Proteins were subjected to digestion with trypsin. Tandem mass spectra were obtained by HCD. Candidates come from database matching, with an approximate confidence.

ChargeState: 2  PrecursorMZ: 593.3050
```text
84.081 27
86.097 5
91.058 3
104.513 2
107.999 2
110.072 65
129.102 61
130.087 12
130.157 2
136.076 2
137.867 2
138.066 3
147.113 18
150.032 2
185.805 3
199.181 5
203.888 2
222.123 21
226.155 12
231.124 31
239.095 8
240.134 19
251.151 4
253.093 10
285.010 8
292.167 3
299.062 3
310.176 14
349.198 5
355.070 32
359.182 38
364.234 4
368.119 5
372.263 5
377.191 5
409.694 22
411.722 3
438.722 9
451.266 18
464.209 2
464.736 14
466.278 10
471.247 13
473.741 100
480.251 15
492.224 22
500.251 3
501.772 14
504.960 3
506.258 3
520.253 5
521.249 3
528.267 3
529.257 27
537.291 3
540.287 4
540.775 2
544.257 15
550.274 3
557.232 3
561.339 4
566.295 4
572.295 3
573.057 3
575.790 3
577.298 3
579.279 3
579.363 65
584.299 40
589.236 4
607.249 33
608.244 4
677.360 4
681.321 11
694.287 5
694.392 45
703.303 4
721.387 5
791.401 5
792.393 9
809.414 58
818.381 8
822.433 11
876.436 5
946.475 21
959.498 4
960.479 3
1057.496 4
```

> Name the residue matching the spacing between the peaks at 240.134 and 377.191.
Between the peaks lies a gap of 137.057, matching histidine (H), for which the residue mass is 137.059.

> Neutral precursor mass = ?
Using (m/z − 1.00728) × 2, the mass is 1184.595 Da.

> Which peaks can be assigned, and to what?
Imm-K-NH3 84.081
Imm-L/I 86.097
Imm-H 110.072
y1-H2O 129.102
y1-NH3 130.087
Imm-Y 136.076
y1 147.113
b2-H2O 222.123
b2 240.134
int. HD 253.093
y2-H2O 292.167
y2 310.176
a3 349.198
b3-H2O 359.182
int. HDD 368.119
b3 377.191
b7^2+ 438.722
y7-H2O^2+ 464.736
y3 466.278
y7^2+ 473.741
b4 492.224
int. DDLR 500.251
b8^2+ 520.253
y4 579.363
precursor-H2O^2+ 584.299
b5-H2O 589.236
b5 607.249
y5-NH3 677.360
y5 694.392
b6-NH3 703.303
y6-H2O 791.401
y6-NH3 792.393
y6 809.414
b7 876.436
y7 946.475

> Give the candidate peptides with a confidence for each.
#1 (pyro)-QKHDDLRYK (confidence 0.99)

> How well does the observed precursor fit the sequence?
+1.4 ppm, based on a calculated m/z of 593.3042.

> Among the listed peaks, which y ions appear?
y1, y2, y3, y4, y5, y6 and y7.

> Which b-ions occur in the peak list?
b2, b3, b4, b5, b7 and b8.

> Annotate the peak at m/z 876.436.
The peak at m/z 876.436 comes from b7, that is, the first 7 residues (QKHDDLR), charge 1+.